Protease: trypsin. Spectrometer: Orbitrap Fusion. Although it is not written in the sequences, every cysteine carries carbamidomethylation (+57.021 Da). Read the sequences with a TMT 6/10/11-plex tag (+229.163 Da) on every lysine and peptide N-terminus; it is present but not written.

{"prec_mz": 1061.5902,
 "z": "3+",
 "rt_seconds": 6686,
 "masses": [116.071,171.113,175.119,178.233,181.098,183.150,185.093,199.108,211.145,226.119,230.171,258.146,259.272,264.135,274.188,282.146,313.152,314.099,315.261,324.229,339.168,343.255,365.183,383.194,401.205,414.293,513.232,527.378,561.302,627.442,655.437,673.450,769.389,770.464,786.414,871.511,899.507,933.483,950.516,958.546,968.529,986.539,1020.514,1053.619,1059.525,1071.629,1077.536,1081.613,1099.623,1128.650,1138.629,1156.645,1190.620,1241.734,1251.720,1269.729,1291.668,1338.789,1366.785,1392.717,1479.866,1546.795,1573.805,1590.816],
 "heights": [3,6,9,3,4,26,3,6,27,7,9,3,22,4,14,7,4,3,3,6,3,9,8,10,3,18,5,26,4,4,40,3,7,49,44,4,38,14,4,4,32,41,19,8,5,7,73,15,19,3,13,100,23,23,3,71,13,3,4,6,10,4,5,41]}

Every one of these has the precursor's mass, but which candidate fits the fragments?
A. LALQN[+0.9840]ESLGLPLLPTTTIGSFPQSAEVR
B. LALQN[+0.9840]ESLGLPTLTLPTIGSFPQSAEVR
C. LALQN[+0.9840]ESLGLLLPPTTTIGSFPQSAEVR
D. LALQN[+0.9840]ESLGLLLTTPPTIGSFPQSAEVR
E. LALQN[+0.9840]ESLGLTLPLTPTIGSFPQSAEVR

Answer: A
Counting the matched b and y ions gives 23 for A, 20 for B, 21 for C, 19 for D and 19 for E.

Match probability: 0.99
Annotation:
m/z 171.11: internal LG
m/z 175.12: y1
m/z 181.10: internal PT-H2O
m/z 183.15: internal LP-CO
m/z 199.11: internal PT
m/z 211.15: internal LP
m/z 226.12: internal PQ
m/z 230.17: cleaved tag
m/z 258.15: internal SLG
m/z 274.19: y2
m/z 313.15: internal PQS
m/z 315.26: a1
m/z 324.23: internal LPL
m/z 343.26: b1
m/z 401.21: internal PTTT
m/z 414.29: b2
m/z 513.23: internal PQSAE
m/z 527.38: b3
m/z 561.30: y5
m/z 627.44: a4
m/z 655.44: b4
m/z 769.39: y7-NH3
m/z 770.46: b5
m/z 786.41: y7
m/z 871.51: a6
m/z 899.51: b6
m/z 933.48: y8
m/z 958.55: a7
m/z 968.53: b7-H2O
m/z 986.54: b7
m/z 1020.51: y9
m/z 1059.53: y10-H2O
m/z 1071.63: a8
m/z 1077.54: y10
m/z 1081.61: b8-H2O
m/z 1099.62: b8
m/z 1128.65: a9
m/z 1138.63: b9-H2O
m/z 1156.65: b9
m/z 1190.62: y11
m/z 1241.73: a10
m/z 1251.72: b10-H2O
m/z 1269.73: b10
m/z 1291.67: y12
m/z 1338.79: a11
m/z 1366.79: b11
m/z 1392.72: y13
m/z 1479.87: b12
m/z 1573.81: y15-NH3
m/z 1590.82: y15